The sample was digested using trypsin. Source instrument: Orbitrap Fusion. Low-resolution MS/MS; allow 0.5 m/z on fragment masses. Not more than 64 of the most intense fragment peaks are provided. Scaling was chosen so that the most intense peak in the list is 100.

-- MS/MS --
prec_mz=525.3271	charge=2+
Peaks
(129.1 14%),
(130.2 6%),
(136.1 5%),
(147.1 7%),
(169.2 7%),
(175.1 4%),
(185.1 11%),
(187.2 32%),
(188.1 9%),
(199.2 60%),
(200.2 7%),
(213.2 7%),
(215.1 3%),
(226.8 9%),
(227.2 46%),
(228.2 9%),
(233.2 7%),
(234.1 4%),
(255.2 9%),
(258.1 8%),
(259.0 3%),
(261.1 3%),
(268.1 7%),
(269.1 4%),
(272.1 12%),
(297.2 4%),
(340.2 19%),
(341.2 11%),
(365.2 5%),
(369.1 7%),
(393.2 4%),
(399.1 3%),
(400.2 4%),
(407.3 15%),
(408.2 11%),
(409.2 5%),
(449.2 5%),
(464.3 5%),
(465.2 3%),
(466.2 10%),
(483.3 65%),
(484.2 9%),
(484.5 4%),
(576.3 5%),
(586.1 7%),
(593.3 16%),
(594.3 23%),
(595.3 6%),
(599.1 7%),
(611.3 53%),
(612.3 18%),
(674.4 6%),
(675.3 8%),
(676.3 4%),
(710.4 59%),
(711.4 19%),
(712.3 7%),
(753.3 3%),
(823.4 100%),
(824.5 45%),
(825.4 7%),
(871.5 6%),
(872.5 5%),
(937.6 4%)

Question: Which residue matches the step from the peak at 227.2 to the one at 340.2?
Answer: Subtraction gives 113.0, which matches the residue mass of leucine or isoleucine (L/I) (113.1).

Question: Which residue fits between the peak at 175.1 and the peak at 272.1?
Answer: gap=97.0; residue=proline (P); residue mass=97.1

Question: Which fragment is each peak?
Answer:
175.1	y_1 +R
272.1	y_2 +P
483.3	y_4 +PN
611.3	y_5 +Q
710.4	y_6 +V
823.4	y_7 +L
227.2	b_2 +LI
340.2	b_3 +L
255.2	y_2-NH3
369.1	y_3-NH3
466.2	y_4-NH3
593.3	y_5-H2O
594.3	y_5-NH3
199.2	a_2
484.2	y_4 iso1
595.3	y_5-NH3 iso1
612.3	y_5 iso1
711.4	y_6 iso1
824.5	y_7 iso1

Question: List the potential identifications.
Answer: LILVQPNPR
Reliability: 99%

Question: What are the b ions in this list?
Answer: b2 and b3.

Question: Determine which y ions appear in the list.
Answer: y1, y2, y4, y5, y6 and y7.

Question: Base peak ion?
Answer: m/z 823.4 = y_7; the last 7 residues (LVQPNPR), charge 1+.

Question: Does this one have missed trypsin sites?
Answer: None present.